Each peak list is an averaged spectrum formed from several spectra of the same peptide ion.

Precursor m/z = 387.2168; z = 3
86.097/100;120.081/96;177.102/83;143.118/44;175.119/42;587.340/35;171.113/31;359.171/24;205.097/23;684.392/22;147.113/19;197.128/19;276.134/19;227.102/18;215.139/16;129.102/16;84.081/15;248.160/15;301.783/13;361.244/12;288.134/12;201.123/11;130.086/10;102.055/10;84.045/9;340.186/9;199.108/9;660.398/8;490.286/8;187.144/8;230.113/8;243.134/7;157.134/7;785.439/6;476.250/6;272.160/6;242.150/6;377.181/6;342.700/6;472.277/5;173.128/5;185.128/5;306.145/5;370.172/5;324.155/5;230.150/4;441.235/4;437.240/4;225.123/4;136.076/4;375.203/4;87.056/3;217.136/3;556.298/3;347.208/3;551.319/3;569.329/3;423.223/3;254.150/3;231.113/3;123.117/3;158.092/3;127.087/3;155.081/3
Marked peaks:
* 147.113 = y1
* 248.160 = y2
* 361.244 = y3
* 490.286 = y4
* 587.340 = y5
* 684.392 = y6
* 342.700 = y6++
* 785.439 = y7
* 205.097 = b2
* 276.134 = b3
* 375.203 = b4
* 476.250 = b5
* 129.102 = y1-H2O
* 130.086 = y1-NH3
* 230.150 = y2-H2O
* 472.277 = y4-H2O
* 569.329 = y5-H2O
* 177.102 = a2
* 347.208 = a4
* 143.118 = internal-AV-CO
* 171.113 = internal-AV
* 173.128 = internal-VT-CO
* 187.144 = internal-LT-CO
* 197.128 = internal-LT-H2O
* 199.108 = internal-TP
* 201.123 = internal-VT
* 215.139 = internal-LT
* 225.123 = internal-EL-H2O
* 227.102 = internal-PE
* 243.134 = internal-EL
* 254.150 = internal-AVT-H2O
* 272.160 = internal-AVT
* 306.145 = internal-PPE-H2O
* 324.155 = internal-PPE
* 340.186 = internal-PEL
* 437.240 = internal-PPEL
* 441.235 = internal-PELT
* 84.045 = E-H2O immonium
* 84.081 = K-NH3 immonium
* 86.097 = L/I immonium
* 102.055 = E immonium
* 120.081 = F immonium
Proposed sequence: GFAVTPPELTK
Confidence: confident, 99%
Other contenders: none found
Formula: C54H86N12O16; Calculated monoisotopic mass: 1158.6285 Da; Cleavages seen: 9 of 10; From protein: 2,3-bisphosphoglycerate-dependent phosphoglycerate mutase (gpmA, P62707); Taxon: Escherichia coli

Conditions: The material is from Escherichia coli. Fragmented by HCD.